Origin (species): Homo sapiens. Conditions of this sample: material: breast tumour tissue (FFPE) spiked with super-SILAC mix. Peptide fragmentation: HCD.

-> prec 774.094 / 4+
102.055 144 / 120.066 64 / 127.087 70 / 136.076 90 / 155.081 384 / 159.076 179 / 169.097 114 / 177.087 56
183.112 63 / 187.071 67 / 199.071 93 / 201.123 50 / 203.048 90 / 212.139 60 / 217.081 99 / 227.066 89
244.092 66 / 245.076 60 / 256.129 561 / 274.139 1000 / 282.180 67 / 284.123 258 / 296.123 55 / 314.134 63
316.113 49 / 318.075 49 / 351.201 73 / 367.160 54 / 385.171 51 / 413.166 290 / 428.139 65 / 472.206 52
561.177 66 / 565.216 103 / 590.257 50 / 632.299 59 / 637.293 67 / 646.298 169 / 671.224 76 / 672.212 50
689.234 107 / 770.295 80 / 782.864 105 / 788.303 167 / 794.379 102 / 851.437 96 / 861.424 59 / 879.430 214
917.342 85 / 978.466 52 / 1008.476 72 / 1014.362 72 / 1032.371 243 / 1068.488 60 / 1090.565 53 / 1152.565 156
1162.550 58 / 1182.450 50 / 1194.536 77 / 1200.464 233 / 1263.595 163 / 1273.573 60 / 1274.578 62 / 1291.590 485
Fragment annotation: 120.066 [y1+], 177.087 [y2+], 274.139 [y3+], 1152.565 [y11+], 782.864 [y15++], 561.177 [b6+], 689.234 [b7+], 788.303 [b8+], 917.342 [b9+], 1032.371 [b10+], 1200.464 [b12+], 102.055 [y1-H2O+], 159.076 [y2-H2O+], 256.129 [y3-H2O+], 385.171 [y4-H2O+], 472.206 [y5-H2O+], 1263.595 [y12-H2O+], 632.299 [y12-H2O++], 1194.536 [y23-NH3++], 428.139 [b5-H2O+], 671.224 [b7-H2O+], 672.212 [b7-NH3+], 770.295 [b8-H2O+], 1014.362 [b10-H2O+], 1182.450 [b12-H2O+], 127.087 [int PG-CO], 155.081 [int PG], 169.097 [int PA], 183.112 [int LS-H2O], 187.071 [int GE], 199.071 [int SE-H2O], 201.123 [int LS], 217.081 [int SE], 227.066 [int ED-H2O], 244.092 [int DQ], 245.076 [int ED], 282.180 [int PAL], 284.123 [int DPA], 296.123 [int SEP-H2O], 314.134 [int SEP], 316.113 [int GEE], 413.166 [int EDPA]
Sequence: DGGSEDQVEDPALSEPGEEPQRPSPSEPGT
Chance of being right: 90%
Modified residues: none
Formula: C126H193N35O56
Calculated monoisotopic mass: 3092.3330 Da
Species: Homo sapiens
Stretches of unproven order: D1-D6, P11-A12, L13-E15, P16-E19, P20-E27